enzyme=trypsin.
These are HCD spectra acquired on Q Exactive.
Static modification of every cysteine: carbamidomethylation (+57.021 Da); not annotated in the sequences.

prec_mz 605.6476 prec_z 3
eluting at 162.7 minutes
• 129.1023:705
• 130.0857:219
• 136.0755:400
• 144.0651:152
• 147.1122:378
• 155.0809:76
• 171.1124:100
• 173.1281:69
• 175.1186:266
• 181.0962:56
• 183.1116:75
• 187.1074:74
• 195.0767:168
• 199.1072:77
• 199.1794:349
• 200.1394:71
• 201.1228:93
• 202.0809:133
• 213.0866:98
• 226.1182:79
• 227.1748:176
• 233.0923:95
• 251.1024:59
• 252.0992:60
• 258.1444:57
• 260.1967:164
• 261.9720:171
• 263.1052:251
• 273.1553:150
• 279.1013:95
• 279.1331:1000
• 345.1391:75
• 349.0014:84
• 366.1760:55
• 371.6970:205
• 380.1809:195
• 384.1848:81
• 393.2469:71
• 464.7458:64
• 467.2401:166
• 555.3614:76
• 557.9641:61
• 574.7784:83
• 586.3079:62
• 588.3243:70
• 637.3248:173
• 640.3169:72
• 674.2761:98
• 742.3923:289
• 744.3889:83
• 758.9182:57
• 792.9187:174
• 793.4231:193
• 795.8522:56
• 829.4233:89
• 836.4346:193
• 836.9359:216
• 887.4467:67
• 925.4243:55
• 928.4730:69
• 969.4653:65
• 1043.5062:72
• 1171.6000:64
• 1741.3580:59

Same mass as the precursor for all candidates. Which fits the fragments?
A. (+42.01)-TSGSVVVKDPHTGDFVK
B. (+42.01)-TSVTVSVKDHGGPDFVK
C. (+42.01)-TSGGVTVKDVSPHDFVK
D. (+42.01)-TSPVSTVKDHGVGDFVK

Candidate C, (+42.01)-TSGGVTVKDVSPHDFVK. The matched b and y ions number 5 for A, 5 for B, 15 for C and 6 for D.

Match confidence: very high, 99%
Identified fragments:
m/z 129.1023: y1-H2O+
m/z 130.0857: y1-NH3+
m/z 144.0651: b1+
m/z 147.1122: y1+
m/z 202.0809: internal SGG
m/z 213.0866: b2-H2O+
m/z 258.1444: internal GVT
m/z 345.1391: b4+
m/z 371.6970: y6++
m/z 393.2469: y3+
m/z 464.7458: y8++
m/z 586.3079: y10++
m/z 742.3923: y6+
m/z 792.9187: y15++
m/z 793.4231: y15++ isotope
m/z 829.4233: y7+
m/z 836.4346: y16++
m/z 836.9359: y16++ isotope
m/z 887.4467: b9+
m/z 928.4730: y8+
m/z 1043.5062: y9+
m/z 1171.6000: y10+